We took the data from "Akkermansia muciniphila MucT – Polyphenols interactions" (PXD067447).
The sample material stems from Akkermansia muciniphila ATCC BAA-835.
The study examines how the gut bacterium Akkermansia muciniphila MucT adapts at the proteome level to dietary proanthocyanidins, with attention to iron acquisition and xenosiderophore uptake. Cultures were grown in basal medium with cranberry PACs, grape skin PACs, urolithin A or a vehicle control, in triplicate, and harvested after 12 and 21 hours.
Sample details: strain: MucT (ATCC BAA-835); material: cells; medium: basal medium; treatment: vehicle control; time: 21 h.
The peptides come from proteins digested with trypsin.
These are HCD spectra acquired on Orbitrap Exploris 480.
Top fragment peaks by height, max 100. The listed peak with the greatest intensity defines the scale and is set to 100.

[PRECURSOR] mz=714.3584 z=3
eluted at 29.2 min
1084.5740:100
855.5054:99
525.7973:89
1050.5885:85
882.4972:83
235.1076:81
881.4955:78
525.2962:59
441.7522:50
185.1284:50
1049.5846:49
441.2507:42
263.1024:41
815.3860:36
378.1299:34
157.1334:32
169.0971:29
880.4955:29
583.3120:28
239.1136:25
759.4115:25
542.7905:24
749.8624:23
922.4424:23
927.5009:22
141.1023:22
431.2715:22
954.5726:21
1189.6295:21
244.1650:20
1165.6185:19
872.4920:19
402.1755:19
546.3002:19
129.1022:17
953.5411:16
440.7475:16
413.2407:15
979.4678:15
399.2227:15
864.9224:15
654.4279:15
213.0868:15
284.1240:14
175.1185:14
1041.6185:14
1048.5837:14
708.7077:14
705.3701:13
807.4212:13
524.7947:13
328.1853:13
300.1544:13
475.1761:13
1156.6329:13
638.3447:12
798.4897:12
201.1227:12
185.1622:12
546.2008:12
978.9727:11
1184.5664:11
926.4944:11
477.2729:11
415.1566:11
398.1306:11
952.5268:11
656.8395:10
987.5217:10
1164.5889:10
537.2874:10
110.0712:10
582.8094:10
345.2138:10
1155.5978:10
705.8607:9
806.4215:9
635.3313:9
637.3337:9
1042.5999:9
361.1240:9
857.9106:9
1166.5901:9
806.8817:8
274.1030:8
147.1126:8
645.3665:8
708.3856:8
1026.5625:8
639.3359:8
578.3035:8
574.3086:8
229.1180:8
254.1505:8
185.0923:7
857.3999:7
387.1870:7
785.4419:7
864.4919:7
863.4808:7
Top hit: IALDVMGGDNAPDINVDGAKR (99%)
Modified residues: none
Error: -2.3 ppm
Explained intensity: 26%
Source protein: Phosphate acyltransferase (plsX, B2UMF9)
Species: Akkermansia muciniphila
Measured neutral mass: 2140.053 Da
Residues the ladder does not order: I1-A2, G7-D9, G18-K20
Peak labels:
- y1, 175.1185
- y4, 431.2715
- y5, 546.3002
- y6, 645.3665
- y7, 759.4115
- y8, 872.4920
- y9, 987.5217
- y10, 1084.5740
- y10²⁺, 542.7905
- y11, 1155.5978
- y11²⁺, 578.3035
- y12²⁺, 635.3313
- y15²⁺, 749.8624
- y16²⁺, 815.3860
- y17²⁺, 864.9224
- y18²⁺, 922.4424
- y19²⁺, 978.9727
- b2, 185.1284
- b4, 413.2407
- y16-NH3²⁺, 806.8817
- a2, 157.1334
- internal APD, 284.1240
- internal ALD, 300.1544
- internal LDV, 328.1853
- internal ALDV, 399.2227
- y19²⁺ 13C, 979.4678
Looks chimeric with: DFDPAPYFKTPK/2 at m/z 713.36, with y1 147.1126, y2 244.1650, b2 263.1024, y3 345.2138, b3 378.1299, y7 880.4955, y9 1048.5837